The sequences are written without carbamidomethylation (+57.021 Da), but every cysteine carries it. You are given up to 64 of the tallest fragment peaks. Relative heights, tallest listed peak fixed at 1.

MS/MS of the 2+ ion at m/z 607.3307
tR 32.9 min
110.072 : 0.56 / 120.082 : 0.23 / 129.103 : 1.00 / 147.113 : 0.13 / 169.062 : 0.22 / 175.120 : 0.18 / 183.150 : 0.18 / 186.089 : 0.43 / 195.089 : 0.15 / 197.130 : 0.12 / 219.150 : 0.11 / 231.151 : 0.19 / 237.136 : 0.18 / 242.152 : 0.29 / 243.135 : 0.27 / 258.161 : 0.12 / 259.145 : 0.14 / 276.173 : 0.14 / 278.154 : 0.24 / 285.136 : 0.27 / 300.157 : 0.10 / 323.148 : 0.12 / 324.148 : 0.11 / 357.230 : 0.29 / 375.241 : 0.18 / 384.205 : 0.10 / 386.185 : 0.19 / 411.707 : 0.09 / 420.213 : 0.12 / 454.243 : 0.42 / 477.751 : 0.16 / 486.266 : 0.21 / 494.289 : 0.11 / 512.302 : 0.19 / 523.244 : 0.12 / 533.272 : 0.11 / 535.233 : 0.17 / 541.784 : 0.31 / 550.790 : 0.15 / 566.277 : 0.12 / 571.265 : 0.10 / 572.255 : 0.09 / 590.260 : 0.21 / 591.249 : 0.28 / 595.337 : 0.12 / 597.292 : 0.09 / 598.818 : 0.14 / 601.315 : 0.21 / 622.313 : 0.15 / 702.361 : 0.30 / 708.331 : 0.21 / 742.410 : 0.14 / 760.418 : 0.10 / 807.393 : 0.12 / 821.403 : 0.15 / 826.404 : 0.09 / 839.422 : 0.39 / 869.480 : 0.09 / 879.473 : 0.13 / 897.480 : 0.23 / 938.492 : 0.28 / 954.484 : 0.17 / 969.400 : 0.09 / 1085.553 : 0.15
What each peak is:
m/z 110.072: immonium H
m/z 186.089: GQ internal
m/z 454.243: y(4)
m/z 839.422: y(7)
m/z 541.784: b(9)^2
m/z 702.361: y(6)
m/z 242.152: y(2)-18
m/z 357.230: b(3)-18
m/z 938.492: y(8)
m/z 243.135: y(2)-17
m/z 285.136: FH internal
m/z 897.480: b(7)
m/z 120.082: immonium F
m/z 601.315: y(5)
m/z 512.302: b(4)
m/z 386.185: HTF internal
m/z 375.241: b(3)
m/z 237.136: VH internal
m/z 954.484: b(8)
m/z 477.751: b(8)^2
m/z 821.403: y(7)-18
m/z 1085.553: y(9)
m/z 195.089: HG internal
m/z 276.173: b(2)
m/z 742.410: b(6)-18
m/z 259.145: b(2)-17
m/z 598.818: prec-17^2
m/z 879.473: b(7)-18
m/z 323.148: HGQ internal
m/z 420.213: y(7)^2
m/z 258.161: b(2)-18
m/z 523.244: HTFH internal
m/z 595.337: b(5)-18
m/z 494.289: b(4)-18
m/z 533.272: b(9)-17^2
m/z 760.418: b(6)
m/z 384.205: FVH internal
m/z 300.157: y(3)-17
m/z 869.480: a(7)
m/z 411.707: y(7)-17^2
Candidate peptides: {"KFVHTFHGQL": "99%"}
Modifications: none; Formula: C58H84N16O13; Theoretical neutral mass: 1212.6404 Da; Mass error: +5.3 ppm; Cleavages seen: 9 of 9; Protein: Aminopeptidase O (AOPEP, Q8N6M6); Protein's organism: Homo sapiens; Order not shown by the fragments: none

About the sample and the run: Material from Homo sapiens was analysed. Fragmented using HCD.